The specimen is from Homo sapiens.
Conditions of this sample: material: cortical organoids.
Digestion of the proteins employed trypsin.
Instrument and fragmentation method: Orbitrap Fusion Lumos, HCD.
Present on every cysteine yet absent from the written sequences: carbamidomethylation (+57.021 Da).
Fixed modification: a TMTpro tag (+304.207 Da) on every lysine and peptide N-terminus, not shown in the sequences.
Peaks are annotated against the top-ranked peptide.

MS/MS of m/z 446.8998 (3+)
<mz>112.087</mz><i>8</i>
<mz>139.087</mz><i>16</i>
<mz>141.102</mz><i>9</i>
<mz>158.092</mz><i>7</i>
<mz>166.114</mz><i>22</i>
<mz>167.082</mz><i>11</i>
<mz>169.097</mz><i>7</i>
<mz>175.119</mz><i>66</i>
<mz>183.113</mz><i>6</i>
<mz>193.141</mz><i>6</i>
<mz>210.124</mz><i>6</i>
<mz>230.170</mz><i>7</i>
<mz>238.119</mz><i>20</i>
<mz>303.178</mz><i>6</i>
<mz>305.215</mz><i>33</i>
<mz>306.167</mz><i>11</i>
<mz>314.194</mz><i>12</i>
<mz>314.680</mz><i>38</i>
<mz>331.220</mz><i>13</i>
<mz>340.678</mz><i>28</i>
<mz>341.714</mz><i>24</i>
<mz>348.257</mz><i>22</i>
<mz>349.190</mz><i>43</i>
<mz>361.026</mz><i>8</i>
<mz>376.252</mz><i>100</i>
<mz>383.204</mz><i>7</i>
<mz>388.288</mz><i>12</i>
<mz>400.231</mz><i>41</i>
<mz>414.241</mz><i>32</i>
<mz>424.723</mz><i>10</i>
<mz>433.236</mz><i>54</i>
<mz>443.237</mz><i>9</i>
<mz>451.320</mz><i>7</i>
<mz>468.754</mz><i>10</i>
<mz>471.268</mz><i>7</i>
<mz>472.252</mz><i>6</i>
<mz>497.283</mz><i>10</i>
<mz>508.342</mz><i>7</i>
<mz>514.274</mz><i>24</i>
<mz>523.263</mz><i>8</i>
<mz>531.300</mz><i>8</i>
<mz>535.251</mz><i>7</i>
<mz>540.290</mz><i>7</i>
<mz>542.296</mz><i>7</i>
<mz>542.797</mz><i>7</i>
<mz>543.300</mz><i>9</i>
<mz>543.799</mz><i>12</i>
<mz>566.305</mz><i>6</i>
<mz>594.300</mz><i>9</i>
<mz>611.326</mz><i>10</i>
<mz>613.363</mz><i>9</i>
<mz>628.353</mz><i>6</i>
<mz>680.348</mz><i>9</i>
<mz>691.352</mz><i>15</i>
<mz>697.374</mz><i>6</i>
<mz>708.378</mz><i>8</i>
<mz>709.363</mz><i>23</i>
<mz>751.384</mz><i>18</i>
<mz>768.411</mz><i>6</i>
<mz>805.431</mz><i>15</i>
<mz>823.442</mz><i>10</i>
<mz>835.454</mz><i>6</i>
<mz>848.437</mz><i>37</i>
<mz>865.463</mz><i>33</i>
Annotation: 175.12 y1 +R, 331.22 y2 +R, 166.11 y2^2+, 531.30 y4 +AE, 628.35 y5 +P, 314.68 y5^2+, 376.25 b1 +A, 158.09 y1-17, 314.19 y2-17, 443.24 y3-17, 514.27 y4-17, 611.33 y5-17, 306.17 y5-17^2+, 697.37 y6-98, 349.19 y6-98^2+, 768.41 y7-98, 865.46 y8-98, 433.24 y8-98^2+, 613.36 b4-98, 348.26 a1, 414.24 precursor-98^3+, 141.10 internal PA-28, 169.10 internal PA, 112.09 immonium R-17, 305.22 cleaved tag
Proposed peptide: APAS[Phospho]PAERR (high, 99%)
Precursor mass error: -0.1 ppm | Share of listed intensity explained: 56% | Bonds covered: 5 of 8 | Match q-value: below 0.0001 | Species: Homo sapiens | Observed mass: 1337.678 Da | Order not shown by the fragments: P2-S4, A6-E7